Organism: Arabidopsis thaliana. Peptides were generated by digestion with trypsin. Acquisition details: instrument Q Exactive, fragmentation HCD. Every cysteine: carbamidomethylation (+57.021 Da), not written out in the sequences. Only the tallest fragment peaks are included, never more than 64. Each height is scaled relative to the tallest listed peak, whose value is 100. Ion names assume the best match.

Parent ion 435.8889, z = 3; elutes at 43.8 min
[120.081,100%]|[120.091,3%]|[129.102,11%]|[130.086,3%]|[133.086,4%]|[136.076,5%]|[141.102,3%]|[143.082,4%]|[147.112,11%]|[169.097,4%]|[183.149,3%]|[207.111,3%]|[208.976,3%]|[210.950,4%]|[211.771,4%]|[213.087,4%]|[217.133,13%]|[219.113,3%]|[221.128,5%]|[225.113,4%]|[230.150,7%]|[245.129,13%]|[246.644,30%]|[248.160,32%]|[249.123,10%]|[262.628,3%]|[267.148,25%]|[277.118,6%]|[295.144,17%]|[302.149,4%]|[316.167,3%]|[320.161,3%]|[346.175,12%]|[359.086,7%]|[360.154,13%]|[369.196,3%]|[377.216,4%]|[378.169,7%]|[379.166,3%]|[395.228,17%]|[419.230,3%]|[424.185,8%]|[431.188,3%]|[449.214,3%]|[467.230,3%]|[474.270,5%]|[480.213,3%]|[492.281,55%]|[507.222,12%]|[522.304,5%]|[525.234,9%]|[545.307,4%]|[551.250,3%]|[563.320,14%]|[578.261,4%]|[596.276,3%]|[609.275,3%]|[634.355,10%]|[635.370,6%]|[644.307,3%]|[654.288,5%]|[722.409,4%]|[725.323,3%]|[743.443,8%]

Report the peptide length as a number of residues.
The peptide is 11 residues long.

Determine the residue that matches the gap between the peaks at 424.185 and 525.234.
That is a gap of 101.049, so it matches threonine (T) (residue mass 101.048).

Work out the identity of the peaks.
120.081 F immonium
492.281 y4
248.160 y2
246.644 y4++
267.148 a2
295.144 b2
395.228 y3
563.320 y5
217.133 internal-PF-CO
245.129 internal-PF
346.175 internal-PFT
507.222 b4-H2O
129.102 y1-H2O
147.112 y1
249.123 internal-TF
634.355 y6
525.234 b4
424.185 b3
230.150 y2-H2O
277.118 internal-FE
221.128 internal-TF-CO
654.288 b5-H2O
474.270 y4-H2O
169.097 internal-AP
302.149 internal-TFA-H2O
545.307 y5-H2O
143.082 internal-AA
377.216 y3-H2O
130.086 y1-NH3
725.323 b6-H2O
320.161 internal-TFA
316.167 internal-APF
219.113 internal-FA
141.102 internal-AP-CO

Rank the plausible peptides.
FFETFAAPFTK (confidence 99%)

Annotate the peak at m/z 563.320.
The peak at m/z 563.320 is assigned to y5, which represents the last 5 residues (APFTK), charge 1+.